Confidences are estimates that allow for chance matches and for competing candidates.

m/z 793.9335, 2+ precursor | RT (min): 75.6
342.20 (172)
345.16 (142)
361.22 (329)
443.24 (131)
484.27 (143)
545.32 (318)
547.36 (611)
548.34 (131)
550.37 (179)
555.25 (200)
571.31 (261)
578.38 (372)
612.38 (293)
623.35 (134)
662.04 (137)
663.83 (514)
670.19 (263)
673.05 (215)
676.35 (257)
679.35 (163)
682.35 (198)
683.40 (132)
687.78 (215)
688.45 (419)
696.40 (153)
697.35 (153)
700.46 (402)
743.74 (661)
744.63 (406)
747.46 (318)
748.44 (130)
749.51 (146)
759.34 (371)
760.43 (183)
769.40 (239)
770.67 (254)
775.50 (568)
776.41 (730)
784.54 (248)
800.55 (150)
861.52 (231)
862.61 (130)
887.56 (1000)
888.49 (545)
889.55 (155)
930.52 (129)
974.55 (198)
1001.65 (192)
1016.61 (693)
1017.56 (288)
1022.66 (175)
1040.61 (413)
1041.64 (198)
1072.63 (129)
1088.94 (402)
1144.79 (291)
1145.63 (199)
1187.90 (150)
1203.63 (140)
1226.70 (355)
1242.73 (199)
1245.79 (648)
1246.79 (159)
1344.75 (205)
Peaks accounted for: b(3)+ (342.20), y(3)+ (361.22), b(4)+ (443.24), y(4)+ (547.36), y(4)+ 13C (548.34), b(5)+ (571.31), y(11)++ (623.35), y(12)++ (673.05), b(6)-H2O+ (682.35), b(6)+ (700.46), b(7)-H2O+ (769.40), y(7)+ (800.55), y(8)+ (887.56), y(8)+ 13C (888.49), y(9)+ (1016.61), y(9)+ 13C (1017.56), b(10)-H2O+ (1022.66), b(10)+ (1040.61), b(10)+ 13C (1041.64), y(10)+ (1144.79), y(10)+ 13C (1145.63), b(11)+ (1226.70), y(11)+ (1245.79), y(11)+ 13C (1246.79), y(12)+ (1344.75)
Match: LEVTQESGPVWTLK (probable, 90%)
Elemental formula: C72H115N17O23 | Calculated monoisotopic mass: 1585.8352 Da | Matched intensity: 45% | Bond coverage: 8 of 13 | Source protein: Lipoprotein (MXAN_6922, Q1CX37) | Protein positions: 49-62 | Species: Myxococcus xanthus | Observed mass: 1585.852 Da

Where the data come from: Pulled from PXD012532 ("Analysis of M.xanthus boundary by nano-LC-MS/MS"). The sample derives from Myxococcus xanthus DK 1622. Conditions of this sample: strain: DK1622; material: colony cells from interaction zone; medium: CTT agar (1.5%); pairing: wild type with wild type (non-boundary); genotype: wild type. Protease: trypsin. For these measurements the instrument was LTQ Orbitrap Velos and fragmentation was done by CID. Fragment masses are of low resolution, good to about 0.5 m/z.